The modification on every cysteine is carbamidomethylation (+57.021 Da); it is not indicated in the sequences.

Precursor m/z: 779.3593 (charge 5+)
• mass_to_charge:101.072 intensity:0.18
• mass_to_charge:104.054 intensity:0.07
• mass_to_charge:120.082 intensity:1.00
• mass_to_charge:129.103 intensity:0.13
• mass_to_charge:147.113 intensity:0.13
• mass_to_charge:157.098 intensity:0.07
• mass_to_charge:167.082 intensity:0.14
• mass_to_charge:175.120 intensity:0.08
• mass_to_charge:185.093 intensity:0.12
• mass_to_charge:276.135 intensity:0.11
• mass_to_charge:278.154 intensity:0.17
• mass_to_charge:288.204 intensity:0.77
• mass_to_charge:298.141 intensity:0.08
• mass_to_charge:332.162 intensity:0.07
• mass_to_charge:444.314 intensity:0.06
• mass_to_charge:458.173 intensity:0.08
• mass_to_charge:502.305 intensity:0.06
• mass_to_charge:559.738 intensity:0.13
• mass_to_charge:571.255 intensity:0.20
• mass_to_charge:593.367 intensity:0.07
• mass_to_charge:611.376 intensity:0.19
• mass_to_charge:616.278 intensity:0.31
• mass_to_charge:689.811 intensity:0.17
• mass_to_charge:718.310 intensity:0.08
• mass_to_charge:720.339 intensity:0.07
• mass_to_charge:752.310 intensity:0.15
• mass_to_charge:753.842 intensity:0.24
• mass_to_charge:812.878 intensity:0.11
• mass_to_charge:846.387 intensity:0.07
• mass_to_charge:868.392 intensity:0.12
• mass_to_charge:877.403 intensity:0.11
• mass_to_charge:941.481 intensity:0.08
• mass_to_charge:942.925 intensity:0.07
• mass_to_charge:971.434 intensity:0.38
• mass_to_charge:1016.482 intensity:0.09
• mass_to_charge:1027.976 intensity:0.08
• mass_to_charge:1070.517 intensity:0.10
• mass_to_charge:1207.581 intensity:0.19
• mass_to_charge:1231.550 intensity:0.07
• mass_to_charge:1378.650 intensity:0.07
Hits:
- ERFRCPEALFQPCFLGMESCGIHETTFNSIMK	90%
Modifications: only the fixed ones
Chemical formula: C169H258N46O50S5
Mass error: -1.6 ppm
Matched intensity: 51%
Backbone bonds with an ion: 11 of 31
Annotated peaks: immonium Q 101.072, immonium M 104.054, immonium F 120.082, y1-H2O 129.103, y1 147.113, internal FQ 276.135, y2 278.154, internal PEA 298.141, internal CPEA 458.173, y14++ 812.878, y15-H2O++ 868.392, y15++ 877.403, y8 941.481, y16++ 942.925, y17++ 971.434, y26+++ 1016.482, y18++ 1027.976, y9 1070.517, y10 1207.581

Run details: The sample was prepared from Homo sapiens. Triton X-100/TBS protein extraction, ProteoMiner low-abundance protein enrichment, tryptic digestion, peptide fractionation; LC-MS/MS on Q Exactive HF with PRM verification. Conditions of this sample: material: liver tissue; method: LC-MS/MS, Q Exactive HF. MS2 fragmentation method: HCD.